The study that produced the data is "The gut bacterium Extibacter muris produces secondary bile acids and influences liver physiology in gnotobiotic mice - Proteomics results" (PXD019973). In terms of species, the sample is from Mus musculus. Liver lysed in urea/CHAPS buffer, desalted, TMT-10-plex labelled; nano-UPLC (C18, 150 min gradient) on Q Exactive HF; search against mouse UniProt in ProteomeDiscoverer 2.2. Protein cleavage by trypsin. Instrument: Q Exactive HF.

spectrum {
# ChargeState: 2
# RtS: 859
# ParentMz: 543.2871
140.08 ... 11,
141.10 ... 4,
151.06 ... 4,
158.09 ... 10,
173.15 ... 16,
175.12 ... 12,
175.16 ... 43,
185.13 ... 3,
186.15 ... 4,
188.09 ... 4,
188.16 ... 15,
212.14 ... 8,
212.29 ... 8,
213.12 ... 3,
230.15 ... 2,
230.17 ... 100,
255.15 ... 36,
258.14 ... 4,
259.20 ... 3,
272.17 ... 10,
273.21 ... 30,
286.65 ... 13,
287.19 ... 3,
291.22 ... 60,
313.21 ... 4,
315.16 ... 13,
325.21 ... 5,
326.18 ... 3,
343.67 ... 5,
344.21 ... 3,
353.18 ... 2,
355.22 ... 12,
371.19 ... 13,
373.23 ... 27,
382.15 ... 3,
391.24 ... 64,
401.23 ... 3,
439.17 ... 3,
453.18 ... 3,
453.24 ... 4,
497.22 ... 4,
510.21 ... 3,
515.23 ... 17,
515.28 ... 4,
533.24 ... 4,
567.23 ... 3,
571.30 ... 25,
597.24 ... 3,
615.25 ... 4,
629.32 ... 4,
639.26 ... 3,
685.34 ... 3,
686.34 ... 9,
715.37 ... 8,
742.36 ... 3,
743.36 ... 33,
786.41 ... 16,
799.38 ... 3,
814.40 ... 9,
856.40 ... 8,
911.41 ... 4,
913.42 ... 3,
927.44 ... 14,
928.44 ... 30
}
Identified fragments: {"175.12": "y1", "272.17": "y2", "685.34": "y9", "742.36": "y10", "799.38": "y11", "287.19": "b1", "344.21": "b2", "401.23": "b3", "515.28": "b5", "629.32": "b7", "686.34": "b8", "743.36": "b9", "814.40": "b10", "158.09": "y1-NH3", "255.15": "y2-NH3", "326.18": "y3-NH3", "259.20": "a1", "715.37": "a9", "786.41": "a10", "230.17": "tag ion"}
Proposed sequence: [TMT6plex]-GGGGGGGGGAPR, 99%
Modifications: a TMT 6/10/11-plex tag on the N-terminus | Cleavages seen: 9 of 11 | Protein: Serine/arginine-rich splicing factor 1 (Srsf1, Q6PDM2) | Organism: Mus musculus | Observed mass: 1084.560 Da | Order not fixed by the main ion series: none